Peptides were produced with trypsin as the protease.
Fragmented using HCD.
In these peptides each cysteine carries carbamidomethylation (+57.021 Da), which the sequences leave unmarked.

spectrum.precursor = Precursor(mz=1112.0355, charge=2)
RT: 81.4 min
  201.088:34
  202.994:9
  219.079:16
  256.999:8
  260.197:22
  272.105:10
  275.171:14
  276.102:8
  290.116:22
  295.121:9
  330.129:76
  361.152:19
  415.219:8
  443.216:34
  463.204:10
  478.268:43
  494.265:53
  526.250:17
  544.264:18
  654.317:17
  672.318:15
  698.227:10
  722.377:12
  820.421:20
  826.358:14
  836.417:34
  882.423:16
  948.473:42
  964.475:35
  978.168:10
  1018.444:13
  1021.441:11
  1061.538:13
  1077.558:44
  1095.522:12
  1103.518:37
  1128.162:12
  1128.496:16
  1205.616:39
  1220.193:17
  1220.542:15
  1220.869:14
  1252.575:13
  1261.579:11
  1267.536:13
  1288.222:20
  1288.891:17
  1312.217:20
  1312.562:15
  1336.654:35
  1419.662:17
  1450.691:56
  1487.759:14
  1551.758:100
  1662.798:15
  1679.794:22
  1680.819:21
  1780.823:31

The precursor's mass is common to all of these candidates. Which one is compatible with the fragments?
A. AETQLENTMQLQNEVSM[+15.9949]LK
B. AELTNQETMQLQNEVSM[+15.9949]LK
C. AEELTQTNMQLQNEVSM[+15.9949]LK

C.

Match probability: 99%
What each peak is:
* 201.088 = b2+
* 260.197 = y2+
* 330.129 = b3+
* 415.219 = a4+
* 443.216 = b4+
* 494.265 = y4+
* 526.250 = b5-H2O+
* 544.264 = b5+
* 654.317 = b6-H2O+
* 672.318 = b6+
* 722.377 = y6+
* 836.417 = y7+
* 882.423 = y15-NH3++
* 964.475 = y8+
* 1018.444 = b9+
* 1077.558 = y9+
* 1103.518 = precursor-NH3++
* 1128.496 = b10-H2O+
* 1205.616 = y10+
* 1336.654 = y11+
* 1450.691 = y12+
* 1487.759 = y13-CH4SO+
* 1551.758 = y13+
* 1662.798 = y14-NH3+
* 1679.794 = y14+
* 1780.823 = y15+